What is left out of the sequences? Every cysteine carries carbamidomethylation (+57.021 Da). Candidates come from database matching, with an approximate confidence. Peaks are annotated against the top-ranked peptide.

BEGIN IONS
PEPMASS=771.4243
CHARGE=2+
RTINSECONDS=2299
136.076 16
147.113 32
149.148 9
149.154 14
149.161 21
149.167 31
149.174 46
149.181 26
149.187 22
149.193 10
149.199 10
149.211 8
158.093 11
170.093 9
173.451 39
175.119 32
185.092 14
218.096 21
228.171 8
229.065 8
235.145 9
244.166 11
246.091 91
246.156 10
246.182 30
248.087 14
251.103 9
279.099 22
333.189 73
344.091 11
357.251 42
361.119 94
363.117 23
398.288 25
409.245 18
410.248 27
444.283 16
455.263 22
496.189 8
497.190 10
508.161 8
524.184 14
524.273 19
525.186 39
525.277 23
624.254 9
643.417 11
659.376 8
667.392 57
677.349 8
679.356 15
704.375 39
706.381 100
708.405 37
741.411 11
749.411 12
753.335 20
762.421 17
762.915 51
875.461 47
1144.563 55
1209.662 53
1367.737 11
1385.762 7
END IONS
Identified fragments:
333.189: y3
667.392: b6
1144.563: y11
1209.662: b11
762.915: parent-NH3++
875.461: y8
175.119: y1
398.288: b3
762.421: parent-H2O++
158.093: y1-NH3
1367.737: b13
246.156: y2
Proposed peptide: KLRPGDQVTVDSAR (90%)
PTMs: none
Molecular formula: C64H112N22O22
Monoisotopic mass: 1540.8322 Da
Precursor mass error: +1.2 ppm
Intensity explained: 27%
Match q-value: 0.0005
Measured neutral mass: 1540.834 Da
Order not fixed by the main ion series: K1-R3, P4-D6, Q7-D11

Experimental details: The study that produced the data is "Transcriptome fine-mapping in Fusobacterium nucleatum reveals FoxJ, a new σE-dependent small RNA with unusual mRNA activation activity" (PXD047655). The sample derives from Fusobacterium nucleatum subsp. nucleatum ATCC 23726. For digestion, trypsin was used. Acquisition details: instrument Orbitrap Fusion, fragmentation HCD.